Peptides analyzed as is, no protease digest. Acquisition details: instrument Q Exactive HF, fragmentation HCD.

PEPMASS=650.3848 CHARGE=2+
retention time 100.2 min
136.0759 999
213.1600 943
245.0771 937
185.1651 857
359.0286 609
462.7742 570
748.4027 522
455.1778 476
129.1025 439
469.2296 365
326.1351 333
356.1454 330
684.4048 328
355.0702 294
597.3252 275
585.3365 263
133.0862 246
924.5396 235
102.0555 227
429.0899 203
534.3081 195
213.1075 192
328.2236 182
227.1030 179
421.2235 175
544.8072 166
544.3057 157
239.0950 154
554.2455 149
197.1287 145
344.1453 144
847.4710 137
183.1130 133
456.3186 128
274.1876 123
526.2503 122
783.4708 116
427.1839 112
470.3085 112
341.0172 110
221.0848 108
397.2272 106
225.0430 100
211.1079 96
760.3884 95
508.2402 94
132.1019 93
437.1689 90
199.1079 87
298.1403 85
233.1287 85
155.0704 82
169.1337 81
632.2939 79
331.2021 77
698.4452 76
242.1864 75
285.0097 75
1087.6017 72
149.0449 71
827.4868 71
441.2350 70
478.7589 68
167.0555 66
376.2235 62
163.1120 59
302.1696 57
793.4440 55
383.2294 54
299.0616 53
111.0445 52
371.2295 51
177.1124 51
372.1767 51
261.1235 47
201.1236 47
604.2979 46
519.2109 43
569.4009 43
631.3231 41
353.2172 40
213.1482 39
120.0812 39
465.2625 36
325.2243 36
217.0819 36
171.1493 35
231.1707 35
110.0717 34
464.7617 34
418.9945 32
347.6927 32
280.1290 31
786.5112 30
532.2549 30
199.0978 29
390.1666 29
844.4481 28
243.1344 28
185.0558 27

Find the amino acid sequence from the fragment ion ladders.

The neutral mass is 1298.755 Da for the 2+ precursor at m/z 650.3848.

y series (read from the C-terminus; start 19.018, water plus a proton):
y1 132.1019: +113.0841 = L/I
y2 231.1707: +99.0688 = V
y3 328.2236: +97.0529 = P
y4 456.3186: +128.0950 = K
y5 569.4009: +113.0823 = L/I
y6 698.4452: +129.0443 = E
y7 827.4868: +129.0416 = E
y8 924.5396: +97.0528 = P
y9 1087.6017: +163.0621 = Y
Interval from the last y ion to the full peptide (MH+): 212.16 = a gap that may be L/I + V (this step gives no order)

We read the b series from the N-terminus, starting from a proton (1.007):
b2 213.1600: +212.1527 = a gap that may be L/I + V (this step gives no order)
b3 376.2235: +163.0635 = Y
b ion 844.4481: +468.2246 = an unread stretch

Sequence with mass gaps: [gap 212.1527]YPEELKPVL. Any L could be I.

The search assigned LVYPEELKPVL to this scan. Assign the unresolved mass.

Gap 212.1527 -> LV (212.152)
The peptide's calculated mass is 1298.749 Da.

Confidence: confident
Ion assignments: 102.0555: imm. E, 132.1019: y1, 136.0759: imm. Y, 185.1651: a2, 213.1600: b2, 231.1707: y2, 325.2243: int. KPV, 328.2236: y3, 353.2172: int. ELK-H2O, 356.1454: int. PEE, 371.2295: int. ELK, 372.1767: int. EEL, 376.2235: b3, 390.1666: int. YPE, 456.3186: y4, 462.7742: y8++, 469.2296: int. PEEL, 519.2109: int. YPEE, 544.3057: y9++, 544.8072: y9++ M+1, 569.4009: y5, 597.3252: int. PEELK, 698.4452: y6, 827.4868: y7, 844.4481: b7, 924.5396: y8, 1087.6017: y9